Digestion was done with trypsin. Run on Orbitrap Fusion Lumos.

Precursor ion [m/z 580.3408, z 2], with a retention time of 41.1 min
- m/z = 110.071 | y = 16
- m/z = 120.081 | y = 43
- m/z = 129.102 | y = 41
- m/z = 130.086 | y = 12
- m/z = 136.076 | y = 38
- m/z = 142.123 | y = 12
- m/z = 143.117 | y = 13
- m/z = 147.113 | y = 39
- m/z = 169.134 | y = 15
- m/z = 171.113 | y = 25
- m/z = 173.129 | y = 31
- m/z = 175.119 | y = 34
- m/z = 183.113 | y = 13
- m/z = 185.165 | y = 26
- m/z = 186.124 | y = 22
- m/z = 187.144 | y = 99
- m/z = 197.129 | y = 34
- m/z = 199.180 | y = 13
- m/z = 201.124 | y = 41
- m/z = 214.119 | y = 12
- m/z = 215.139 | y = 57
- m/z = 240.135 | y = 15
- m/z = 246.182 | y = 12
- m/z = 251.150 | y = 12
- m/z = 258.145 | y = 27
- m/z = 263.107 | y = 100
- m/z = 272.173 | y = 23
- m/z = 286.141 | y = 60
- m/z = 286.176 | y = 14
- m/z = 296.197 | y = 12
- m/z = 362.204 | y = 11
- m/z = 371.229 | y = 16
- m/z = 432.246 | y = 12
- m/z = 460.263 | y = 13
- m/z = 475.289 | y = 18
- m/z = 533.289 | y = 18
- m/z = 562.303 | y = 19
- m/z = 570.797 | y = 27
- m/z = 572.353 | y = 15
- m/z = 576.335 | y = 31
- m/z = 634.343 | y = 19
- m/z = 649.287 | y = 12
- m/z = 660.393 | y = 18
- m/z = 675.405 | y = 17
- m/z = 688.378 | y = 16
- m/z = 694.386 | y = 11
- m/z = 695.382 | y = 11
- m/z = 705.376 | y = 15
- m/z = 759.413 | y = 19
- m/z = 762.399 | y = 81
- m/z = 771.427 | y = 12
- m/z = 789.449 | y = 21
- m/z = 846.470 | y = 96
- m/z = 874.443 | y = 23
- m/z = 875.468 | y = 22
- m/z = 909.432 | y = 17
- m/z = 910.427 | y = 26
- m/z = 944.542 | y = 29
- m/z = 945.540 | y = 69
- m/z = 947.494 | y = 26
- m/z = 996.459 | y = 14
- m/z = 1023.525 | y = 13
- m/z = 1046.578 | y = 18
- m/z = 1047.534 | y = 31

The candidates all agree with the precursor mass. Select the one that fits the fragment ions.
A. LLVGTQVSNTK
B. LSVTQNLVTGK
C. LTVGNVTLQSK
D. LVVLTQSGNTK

LTVGNVTLQSK, labeled C. A count of matched b and y ions gives 3 for A, 3 for B, 11 for C and 3 for D.

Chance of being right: 0.98
Annotated peaks:
ion	m/z
y1-H2O+	129.102
y1-NH3+	130.086
y1+	147.113
a2+	187.144
b2-H2O+	197.129
b2+	215.139
internal-TVG-H2O	240.135
internal-TVG	258.145
b3-H2O+	296.197
y3+	362.204
b4+	371.229
y4+	475.289
y5+	576.335
y6+	675.405
y7+	789.449
y8+	846.470
y9+	945.540
y10+	1046.578